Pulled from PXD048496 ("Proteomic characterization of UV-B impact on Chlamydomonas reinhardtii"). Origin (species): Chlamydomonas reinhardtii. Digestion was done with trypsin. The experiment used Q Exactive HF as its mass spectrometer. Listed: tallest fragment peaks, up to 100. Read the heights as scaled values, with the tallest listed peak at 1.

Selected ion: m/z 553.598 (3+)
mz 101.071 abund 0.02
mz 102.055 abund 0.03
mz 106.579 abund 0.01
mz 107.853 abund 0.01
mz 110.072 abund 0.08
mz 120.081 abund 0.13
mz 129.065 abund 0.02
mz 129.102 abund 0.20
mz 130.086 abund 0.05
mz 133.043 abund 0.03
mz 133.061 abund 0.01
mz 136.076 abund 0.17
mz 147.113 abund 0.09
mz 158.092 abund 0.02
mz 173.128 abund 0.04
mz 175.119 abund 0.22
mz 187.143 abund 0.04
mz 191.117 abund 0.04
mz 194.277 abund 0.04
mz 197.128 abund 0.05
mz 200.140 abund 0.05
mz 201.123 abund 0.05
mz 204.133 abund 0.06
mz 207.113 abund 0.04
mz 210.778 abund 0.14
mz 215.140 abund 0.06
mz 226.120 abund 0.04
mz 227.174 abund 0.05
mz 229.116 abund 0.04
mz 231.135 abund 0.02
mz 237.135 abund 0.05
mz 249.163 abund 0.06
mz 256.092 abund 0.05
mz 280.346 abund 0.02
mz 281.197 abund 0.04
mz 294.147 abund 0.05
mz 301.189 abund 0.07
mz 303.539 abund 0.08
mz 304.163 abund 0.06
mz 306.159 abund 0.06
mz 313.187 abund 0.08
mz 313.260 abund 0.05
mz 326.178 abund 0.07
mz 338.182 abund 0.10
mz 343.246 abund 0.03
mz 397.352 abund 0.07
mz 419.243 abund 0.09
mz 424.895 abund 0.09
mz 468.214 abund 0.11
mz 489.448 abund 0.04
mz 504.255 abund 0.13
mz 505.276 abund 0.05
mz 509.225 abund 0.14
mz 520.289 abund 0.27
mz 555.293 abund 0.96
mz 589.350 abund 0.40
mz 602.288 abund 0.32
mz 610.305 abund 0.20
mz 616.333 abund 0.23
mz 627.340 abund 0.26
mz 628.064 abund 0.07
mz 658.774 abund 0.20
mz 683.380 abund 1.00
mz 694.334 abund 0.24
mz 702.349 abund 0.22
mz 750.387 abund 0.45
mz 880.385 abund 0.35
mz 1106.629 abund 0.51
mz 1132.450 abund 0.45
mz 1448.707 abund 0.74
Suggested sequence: VTHSIPDC[+57.0215]C[+57.0215]GLIMR
Certainty: confident
Other candidates: none close
Share of listed intensity explained: 18% | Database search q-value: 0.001 | Taxon: Chlamydomonas reinhardtii | Observed mass: 1657.772 Da
Peaks accounted for:
* 110.072 = imm H
* 133.043 = imm C(cam)
* 158.092 = y1-NH3
* 173.128 = a2
* 175.119 = y1
* 201.123 = b2
* 306.159 = y2
* 338.182 = b3
* 419.243 = y3
* 520.289 = b5-H2O
* 589.350 = y5
* 750.387 = b7